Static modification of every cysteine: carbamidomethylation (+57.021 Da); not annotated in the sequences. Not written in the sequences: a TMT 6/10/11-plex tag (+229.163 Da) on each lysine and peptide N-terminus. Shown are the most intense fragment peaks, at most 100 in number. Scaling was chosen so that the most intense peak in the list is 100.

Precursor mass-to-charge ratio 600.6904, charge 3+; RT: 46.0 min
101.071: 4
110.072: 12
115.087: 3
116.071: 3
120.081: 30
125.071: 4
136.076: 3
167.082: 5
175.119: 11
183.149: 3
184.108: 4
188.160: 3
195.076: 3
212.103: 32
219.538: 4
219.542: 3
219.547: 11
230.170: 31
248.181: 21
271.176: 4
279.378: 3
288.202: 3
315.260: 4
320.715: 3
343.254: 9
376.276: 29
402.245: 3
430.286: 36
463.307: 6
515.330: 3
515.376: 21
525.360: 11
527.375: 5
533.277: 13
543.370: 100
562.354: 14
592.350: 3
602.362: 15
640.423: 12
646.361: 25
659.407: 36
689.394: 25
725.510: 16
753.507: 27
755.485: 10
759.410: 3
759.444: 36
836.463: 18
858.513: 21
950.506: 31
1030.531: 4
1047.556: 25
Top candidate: ISLPLPNFSSLNLR 99%
Modified residues: only the fixed ones | Molecular formula: C80[13C]4H139N20[15N]O22 | Calculated monoisotopic mass: 1799.0508 Da | Error: -0.8 ppm | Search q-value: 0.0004 | From protein: Vimentin (VIM, P08670) | Protein positions: 411-424 | Species: Homo sapiens
Interpreted peaks: y1+ (175.119), y2+ (288.202), y3+ (402.245), y4+ (515.330), y5+ (602.362), y6+ (689.394), y7+ (836.463), y8+ (950.506), y9+ (1047.556), b1+ (343.254), b2+ (430.286), b3+ (543.370), b4+ (640.423), b5+ (753.507), y2-NH3+ (271.176), y9-NH3+ (1030.531), b3-H2O+ (525.360), a1+ (315.260), a3+ (515.376), a5+ (725.510), internal-PN-CO (184.108), internal-PN (212.103), F immonium (120.081), cleaved tag (230.170)

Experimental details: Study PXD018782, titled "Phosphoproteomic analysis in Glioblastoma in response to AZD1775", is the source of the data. The origin of the sample is Homo sapiens. Proteins were cut into peptides with trypsin. Fragmentation mode: HCD.